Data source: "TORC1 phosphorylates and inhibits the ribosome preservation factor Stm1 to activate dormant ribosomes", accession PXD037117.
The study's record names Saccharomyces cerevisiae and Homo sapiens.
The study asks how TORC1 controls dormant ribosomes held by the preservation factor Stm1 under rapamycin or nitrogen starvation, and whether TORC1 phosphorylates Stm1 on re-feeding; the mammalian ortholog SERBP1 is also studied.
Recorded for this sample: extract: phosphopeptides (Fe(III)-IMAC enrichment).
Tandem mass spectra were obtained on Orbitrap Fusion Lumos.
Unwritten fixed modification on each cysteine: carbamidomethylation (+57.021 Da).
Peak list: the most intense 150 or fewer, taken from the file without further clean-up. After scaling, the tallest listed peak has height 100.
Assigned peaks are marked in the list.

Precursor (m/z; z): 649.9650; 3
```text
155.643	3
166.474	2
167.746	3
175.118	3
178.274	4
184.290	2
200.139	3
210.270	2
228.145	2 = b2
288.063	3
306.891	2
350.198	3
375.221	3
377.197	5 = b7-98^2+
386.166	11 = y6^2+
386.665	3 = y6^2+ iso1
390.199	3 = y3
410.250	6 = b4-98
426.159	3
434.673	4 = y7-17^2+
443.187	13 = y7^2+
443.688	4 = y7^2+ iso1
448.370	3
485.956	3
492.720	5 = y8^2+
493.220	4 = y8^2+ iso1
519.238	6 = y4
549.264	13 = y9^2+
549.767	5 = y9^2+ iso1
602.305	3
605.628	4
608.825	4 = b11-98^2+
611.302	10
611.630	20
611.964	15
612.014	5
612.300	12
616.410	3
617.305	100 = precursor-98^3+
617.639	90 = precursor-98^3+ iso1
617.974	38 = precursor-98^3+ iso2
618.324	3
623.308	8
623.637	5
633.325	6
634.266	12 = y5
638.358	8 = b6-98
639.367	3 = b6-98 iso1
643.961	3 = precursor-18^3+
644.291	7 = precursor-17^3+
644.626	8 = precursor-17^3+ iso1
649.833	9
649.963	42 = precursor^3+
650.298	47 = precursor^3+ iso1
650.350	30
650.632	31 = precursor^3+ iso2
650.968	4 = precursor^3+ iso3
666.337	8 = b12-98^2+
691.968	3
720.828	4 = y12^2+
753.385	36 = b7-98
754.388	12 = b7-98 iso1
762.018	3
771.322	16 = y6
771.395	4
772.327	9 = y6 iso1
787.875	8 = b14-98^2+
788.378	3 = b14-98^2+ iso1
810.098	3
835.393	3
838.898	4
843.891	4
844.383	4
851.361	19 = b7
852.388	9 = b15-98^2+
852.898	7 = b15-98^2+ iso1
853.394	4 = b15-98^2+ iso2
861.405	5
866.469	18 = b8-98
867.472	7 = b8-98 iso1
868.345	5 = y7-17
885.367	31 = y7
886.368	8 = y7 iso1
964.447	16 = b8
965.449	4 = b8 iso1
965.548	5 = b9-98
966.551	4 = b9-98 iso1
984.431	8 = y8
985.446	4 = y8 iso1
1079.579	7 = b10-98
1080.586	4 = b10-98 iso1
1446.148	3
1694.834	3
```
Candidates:
1) RALS[+79.9663]LDDLVNHDENEK	secure
Modified residues: phosphorylation on S4
Calculated mass: 1946.8735 Da
Error: -0.2 ppm
Share of listed intensity explained: 77%
Backbone bonds with an ion: 9 of 15
Measured neutral mass: 1946.873 Da
Residues the ladder does not order: R1-A2, L3-S4, L5-D7, N14-K16